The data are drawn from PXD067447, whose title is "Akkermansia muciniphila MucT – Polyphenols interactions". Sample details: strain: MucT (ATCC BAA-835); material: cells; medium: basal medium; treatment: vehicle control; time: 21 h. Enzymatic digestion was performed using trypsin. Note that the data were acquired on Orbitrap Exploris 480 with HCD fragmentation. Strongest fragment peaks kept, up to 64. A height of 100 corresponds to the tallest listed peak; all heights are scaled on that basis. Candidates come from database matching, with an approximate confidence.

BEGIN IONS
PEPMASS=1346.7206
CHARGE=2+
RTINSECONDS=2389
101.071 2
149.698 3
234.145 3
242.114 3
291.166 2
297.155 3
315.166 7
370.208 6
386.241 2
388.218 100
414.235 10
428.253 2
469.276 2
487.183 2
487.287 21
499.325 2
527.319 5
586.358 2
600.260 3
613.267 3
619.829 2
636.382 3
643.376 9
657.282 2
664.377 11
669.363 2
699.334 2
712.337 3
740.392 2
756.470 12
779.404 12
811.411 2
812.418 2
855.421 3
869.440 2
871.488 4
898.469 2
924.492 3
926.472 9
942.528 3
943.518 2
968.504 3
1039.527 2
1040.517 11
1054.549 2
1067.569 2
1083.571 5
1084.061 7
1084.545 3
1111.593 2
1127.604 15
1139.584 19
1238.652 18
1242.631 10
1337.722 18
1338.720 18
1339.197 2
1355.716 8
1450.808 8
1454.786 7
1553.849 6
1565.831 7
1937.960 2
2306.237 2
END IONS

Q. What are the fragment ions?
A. y2 +SK at 234.15; y3 +G at 291.17; y4 +P at 388.22; y5 +V at 487.29; y6 +V at 586.36; y7 +G at 643.38; y9 +DL at 871.49; y10 +A at 942.53; y13 +GGA at 1127.60; y14 +D at 1242.63; y15 +I at 1355.72; y16 +V at 1454.79; y17 +V at 1553.85; y22(2+) at 1083.57; b3 +VSQ at 315.17; b4 +V at 414.24; b5 +I at 527.32; b6 +H at 664.38; b7 +D at 779.40; b8 +F at 926.47; b9 +N at 1040.52; b10 +V at 1139.58; b11 +V at 1238.65; b12 +V at 1337.72; b13 +I at 1450.81; b14 +D at 1565.83; y4-H2O at 370.21; y5-H2O at 469.28; y15-H2O(2+) at 669.36; b3-H2O at 297.16; a4 at 386.24; a5 at 499.33; a6 at 636.38; a10 at 1111.59; int(PGS) at 242.11; int(SQVI) at 428.25; imm. Q at 101.07; b12 iso1 at 1338.72

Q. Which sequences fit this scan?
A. VSQVIHDFNVVVIDGGAADLGVVPGSK
Match probability: 0.99